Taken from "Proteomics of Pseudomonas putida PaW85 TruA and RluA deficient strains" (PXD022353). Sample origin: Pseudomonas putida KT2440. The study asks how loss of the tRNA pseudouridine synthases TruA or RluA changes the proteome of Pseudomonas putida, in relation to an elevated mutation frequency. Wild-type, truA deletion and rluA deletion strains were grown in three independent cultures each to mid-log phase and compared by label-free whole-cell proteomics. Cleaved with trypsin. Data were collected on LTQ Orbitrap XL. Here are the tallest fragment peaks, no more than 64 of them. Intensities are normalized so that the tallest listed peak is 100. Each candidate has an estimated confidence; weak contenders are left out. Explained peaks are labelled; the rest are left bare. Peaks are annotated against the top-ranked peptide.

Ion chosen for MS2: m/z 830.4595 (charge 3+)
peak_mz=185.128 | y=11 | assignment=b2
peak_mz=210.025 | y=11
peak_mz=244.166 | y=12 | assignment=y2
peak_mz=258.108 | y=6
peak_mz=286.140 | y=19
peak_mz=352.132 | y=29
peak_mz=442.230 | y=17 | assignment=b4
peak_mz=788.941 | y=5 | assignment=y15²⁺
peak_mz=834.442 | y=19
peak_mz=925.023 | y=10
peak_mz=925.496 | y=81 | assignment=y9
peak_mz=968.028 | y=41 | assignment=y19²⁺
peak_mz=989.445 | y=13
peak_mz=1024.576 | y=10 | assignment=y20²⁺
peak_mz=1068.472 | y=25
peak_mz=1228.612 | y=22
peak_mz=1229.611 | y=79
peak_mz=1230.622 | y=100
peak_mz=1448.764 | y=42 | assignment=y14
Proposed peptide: LAEQLSTAVKPLANQPAIAEEAPK
Certainty: probable
Mass error: +1.2 ppm
Source protein: ABC-type transport auxiliary lipoprotein component domain-containing protein (PP_4911, Q88DB6)
Position in protein: 196-219
Organism: Pseudomonas putida
Measured neutral mass: 2488.357 Da
Order taken from the database: L1-A2, E3-Q4, S6-V9, P11-Q15, P16-A22, P23-K24